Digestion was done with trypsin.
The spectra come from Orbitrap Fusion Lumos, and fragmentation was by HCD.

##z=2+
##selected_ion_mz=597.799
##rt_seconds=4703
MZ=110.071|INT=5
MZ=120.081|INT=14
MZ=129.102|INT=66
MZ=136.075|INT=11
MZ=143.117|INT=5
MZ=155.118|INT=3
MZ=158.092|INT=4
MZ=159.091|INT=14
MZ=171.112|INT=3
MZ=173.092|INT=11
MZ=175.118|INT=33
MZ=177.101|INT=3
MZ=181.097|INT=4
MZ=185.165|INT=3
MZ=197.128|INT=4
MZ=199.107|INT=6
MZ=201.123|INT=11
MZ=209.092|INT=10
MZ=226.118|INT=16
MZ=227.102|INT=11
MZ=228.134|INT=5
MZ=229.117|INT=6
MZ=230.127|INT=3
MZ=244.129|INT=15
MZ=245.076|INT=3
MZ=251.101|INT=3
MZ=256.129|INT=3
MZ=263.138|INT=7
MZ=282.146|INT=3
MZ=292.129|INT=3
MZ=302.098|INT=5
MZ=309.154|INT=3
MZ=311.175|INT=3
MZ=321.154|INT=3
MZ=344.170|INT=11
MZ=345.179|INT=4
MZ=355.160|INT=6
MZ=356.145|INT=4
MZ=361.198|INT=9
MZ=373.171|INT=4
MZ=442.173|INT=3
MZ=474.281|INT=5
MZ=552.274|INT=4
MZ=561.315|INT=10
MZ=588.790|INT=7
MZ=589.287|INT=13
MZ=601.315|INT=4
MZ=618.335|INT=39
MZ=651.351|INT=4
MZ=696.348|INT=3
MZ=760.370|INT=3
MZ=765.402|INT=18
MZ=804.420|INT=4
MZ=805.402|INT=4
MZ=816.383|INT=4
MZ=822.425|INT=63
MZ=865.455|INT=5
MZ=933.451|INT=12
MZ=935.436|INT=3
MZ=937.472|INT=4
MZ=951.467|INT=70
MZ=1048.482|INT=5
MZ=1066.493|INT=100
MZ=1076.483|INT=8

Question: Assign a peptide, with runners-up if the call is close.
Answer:
- KDEGFGSLWR - 0.99

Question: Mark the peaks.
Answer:
120.081 → Imm-F
158.092 → y1-NH3
159.091 → Imm-W
175.118 → y1
201.123 → internal SL
226.118 → b2-H2O
227.102 → b2-NH3
244.129 → b2
245.076 → internal DE
292.129 → internal FGS
302.098 → internal DEG
344.170 → y2-NH3
345.179 → a3
355.160 → b3-H2O
356.145 → b3-NH3
361.198 → y2
373.171 → b3
474.281 → y3
561.315 → y4
588.790 → prec-H2O++
589.287 → prec-NH3++
618.335 → y5
765.402 → y6
804.420 → y7-H2O
805.402 → y7-NH3
816.383 → b8-H2O
822.425 → y7
933.451 → y8-H2O
951.467 → y8
1048.482 → y9-H2O
1066.493 → y9

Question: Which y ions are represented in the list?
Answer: y1, y2, y3, y4, y5, y6, y7, y8 and y9.

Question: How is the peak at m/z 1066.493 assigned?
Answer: The m/z 1066.493 peak is y9, meaning the last 9 residues (DEGFGSLWR), charge 1+.